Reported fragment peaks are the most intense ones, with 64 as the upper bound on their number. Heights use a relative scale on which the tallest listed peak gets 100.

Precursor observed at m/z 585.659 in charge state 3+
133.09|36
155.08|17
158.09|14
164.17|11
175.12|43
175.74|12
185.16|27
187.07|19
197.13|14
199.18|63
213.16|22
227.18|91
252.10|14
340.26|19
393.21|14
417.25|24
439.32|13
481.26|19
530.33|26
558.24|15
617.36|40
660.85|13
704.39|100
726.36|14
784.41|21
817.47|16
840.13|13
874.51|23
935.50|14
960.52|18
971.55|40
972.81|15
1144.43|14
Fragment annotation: y1 175.12, y3 417.25, y4 530.33, y5 617.36, y6 704.39, y7 817.47, y8 874.51, y9 971.55, b2 227.18, b3 340.26, b4 439.32, b7 784.41, y1-NH3 158.09, a2 199.18, int PG 155.08, int IV-CO 185.16, int IV 213.16
Candidate sequences:
1. ILIVDDDPGLSSLLER | 0.99
PTMs: none
Monoisotopic mass: 1753.9462 Da
Bond coverage: 11 of 15
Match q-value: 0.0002
Measured neutral mass: 1753.955 Da
Residues whose order the peaks leave open: L14-E15

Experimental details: Cleavage enzyme: trypsin. Tandem mass spectra were obtained on Q Exactive by means of HCD fragmentation.